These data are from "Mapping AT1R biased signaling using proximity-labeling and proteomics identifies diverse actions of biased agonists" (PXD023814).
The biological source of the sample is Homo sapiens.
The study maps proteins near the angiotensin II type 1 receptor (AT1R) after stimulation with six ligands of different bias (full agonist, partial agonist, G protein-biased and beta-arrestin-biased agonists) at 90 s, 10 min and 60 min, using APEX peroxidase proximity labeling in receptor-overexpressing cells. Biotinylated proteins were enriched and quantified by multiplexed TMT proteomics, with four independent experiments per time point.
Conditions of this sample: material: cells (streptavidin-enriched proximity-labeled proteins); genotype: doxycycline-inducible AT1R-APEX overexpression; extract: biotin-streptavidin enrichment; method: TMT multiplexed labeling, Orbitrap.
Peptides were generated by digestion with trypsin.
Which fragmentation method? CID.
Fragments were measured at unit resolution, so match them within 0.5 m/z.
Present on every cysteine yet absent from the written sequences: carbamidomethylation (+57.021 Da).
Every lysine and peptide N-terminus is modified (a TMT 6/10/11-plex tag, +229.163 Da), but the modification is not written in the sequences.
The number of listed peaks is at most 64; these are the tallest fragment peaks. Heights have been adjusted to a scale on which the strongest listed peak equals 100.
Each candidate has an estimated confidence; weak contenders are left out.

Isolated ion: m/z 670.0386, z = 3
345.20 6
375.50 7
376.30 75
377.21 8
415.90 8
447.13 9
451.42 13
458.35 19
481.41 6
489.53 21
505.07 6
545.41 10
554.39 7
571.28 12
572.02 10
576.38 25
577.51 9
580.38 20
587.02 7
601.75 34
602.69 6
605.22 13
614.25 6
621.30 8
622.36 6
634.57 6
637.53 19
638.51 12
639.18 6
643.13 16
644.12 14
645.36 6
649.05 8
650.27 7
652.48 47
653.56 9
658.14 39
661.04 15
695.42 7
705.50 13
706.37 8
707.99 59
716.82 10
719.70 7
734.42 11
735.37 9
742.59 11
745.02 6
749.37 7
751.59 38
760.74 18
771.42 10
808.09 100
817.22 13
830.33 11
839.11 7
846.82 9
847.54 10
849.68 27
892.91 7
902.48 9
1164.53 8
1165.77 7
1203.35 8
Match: ETELQMQLTESLK - 99%
Formula: C81[13C]8H152N18[15N]2O29S
Matched intensity: 52%
Bond coverage: 8 of 12
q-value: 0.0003
From protein: FK506-binding protein 15 (FKBP15, Q5T1M5)
Protein positions: 666-678
Order not shown by the fragments: E1-Q5
Assignments:
345.20 6 n/a
375.50 7 n/a
376.30 75 y1
377.21 8 y1+i
415.90 8 n/a
447.13 9 n/a
451.42 13 y6-H2O²⁺
458.35 19 n/a
481.41 6 b6²⁺
489.53 21 y2
505.07 6 n/a
545.41 10 b7²⁺
554.39 7 n/a
571.28 12 b3-H2O
572.02 10 n/a
576.38 25 y3
577.51 9 y3+i
580.38 20 n/a
587.02 7 n/a
601.75 34 b8²⁺
602.69 6 n/a
605.22 13 n/a
614.25 6 n/a
621.30 8 n/a
622.36 6 n/a
634.57 6 n/a
637.53 19 n/a
638.51 12 n/a
639.18 6 n/a
643.13 16 n/a
644.12 14 n/a
645.36 6 n/a
649.05 8 n/a
650.27 7 n/a
652.48 47 b9²⁺
653.56 9 n/a
658.14 39 n/a
661.04 15 n/a
695.42 7 n/a
705.50 13 y4
706.37 8 n/a
707.99 59 b10-H2O²⁺
716.82 10 b10²⁺
719.70 7 n/a
734.42 11 n/a
735.37 9 n/a
742.59 11 n/a
745.02 6 n/a
749.37 7 n/a
751.59 38 b11-H2O²⁺
760.74 18 b11²⁺
771.42 10 n/a
808.09 100 b12-H2O²⁺
817.22 13 n/a
830.33 11 b5
839.11 7 n/a
846.82 9 n/a
847.54 10 n/a
849.68 27 n/a
892.91 7 n/a
902.48 9 n/a
1164.53 8 n/a
1165.77 7 n/a
1203.35 8 n/a